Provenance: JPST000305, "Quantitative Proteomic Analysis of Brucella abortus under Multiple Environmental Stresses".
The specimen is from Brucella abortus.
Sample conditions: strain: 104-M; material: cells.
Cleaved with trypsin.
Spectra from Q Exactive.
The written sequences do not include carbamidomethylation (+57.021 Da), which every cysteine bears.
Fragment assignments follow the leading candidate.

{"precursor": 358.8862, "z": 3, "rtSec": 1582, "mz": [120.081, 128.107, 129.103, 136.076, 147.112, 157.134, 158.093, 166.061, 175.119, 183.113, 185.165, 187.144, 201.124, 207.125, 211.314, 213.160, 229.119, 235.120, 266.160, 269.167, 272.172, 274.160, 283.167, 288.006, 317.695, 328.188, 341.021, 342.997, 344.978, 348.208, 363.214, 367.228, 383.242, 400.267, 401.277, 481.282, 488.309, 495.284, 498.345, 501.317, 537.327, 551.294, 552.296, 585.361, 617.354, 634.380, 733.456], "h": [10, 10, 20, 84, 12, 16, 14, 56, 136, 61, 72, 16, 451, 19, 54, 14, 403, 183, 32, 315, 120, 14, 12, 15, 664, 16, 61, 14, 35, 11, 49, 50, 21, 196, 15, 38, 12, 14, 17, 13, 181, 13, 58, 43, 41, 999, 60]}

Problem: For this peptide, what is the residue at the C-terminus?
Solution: That is arginine (R).

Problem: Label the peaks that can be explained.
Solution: 175.119 = y1+; 272.172 = y2+; 400.267 = y3+; 537.327 = y4+; 269.167 = y4++; 634.380 = y5+; 317.695 = y5++; 367.228 = y6++; 481.282 = y8++; 229.119 = b2+; 158.093 = y1-NH3+; 383.242 = y3-NH3+; 617.354 = y5-NH3+; 201.124 = a2+; 185.165 = LV-CO internal; 207.125 = PH-CO internal; 213.160 = LV internal; 235.120 = PH internal; 266.160 = HK internal; 328.188 = DLV internal; 363.214 = PHK internal

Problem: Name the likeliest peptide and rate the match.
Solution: IDLVPHKPR
Confidence: 99%
Also possible: none close

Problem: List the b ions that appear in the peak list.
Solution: b2.

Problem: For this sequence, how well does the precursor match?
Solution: The theoretical m/z is 358.8855, which gives an error of +2.1 ppm.

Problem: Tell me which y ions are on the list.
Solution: y1, y2, y3, y4, y5, y6 and y8.